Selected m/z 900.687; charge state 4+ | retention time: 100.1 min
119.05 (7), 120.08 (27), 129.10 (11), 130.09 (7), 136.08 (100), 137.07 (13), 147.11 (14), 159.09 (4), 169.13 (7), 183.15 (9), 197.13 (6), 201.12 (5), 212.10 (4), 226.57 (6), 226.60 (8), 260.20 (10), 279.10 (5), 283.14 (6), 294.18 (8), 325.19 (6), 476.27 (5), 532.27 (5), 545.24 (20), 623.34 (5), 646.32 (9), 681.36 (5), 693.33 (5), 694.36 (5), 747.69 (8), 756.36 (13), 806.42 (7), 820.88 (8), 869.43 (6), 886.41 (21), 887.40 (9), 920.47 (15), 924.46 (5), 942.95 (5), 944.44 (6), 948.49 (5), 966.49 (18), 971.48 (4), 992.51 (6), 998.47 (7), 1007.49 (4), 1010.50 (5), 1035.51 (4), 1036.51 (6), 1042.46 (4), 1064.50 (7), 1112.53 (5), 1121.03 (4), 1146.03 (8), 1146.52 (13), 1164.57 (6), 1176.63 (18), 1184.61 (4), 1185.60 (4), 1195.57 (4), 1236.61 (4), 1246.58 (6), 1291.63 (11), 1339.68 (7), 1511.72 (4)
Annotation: immonium F = 120.08, y1-H2O = 129.10, y1-NH3 = 130.09, immonium Y = 136.08, y1 = 147.11, PV-CO internal = 169.13, PV internal = 197.13, VT internal = 201.12, b2 = 279.10, y2 = 294.18, y11++ = 646.32, b6 = 693.33, y13++ = 756.36, b7 = 806.42, y14++ = 820.88, y15++ = 886.41, y16++ = 942.95, y8 = 992.51, y17-NH3++ = 998.47, b9 = 1010.50, y18++ = 1064.50, y19++ = 1146.03, y19++ 13C = 1146.52, y20++ = 1195.57, y11 = 1291.63, y13 = 1511.72
Putative IDs: {"YDPVFALGFVTVYDQLMEGYPSDQDRDAIFK": 0.99}
Modifications: none; Molecular formula: C166H239N37O51S; Calculated mass: 3598.6966 Da; Explained intensity: 54%; Cleavages seen: 15 of 30

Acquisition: Source organism: Arabidopsis thaliana. The sample: strain: Col-0; genotype: wild type; treatment: 15N metabolic labelling. Proteins were subjected to digestion with trypsin. Note that the data were acquired on Orbitrap Exploris 240 with HCD fragmentation.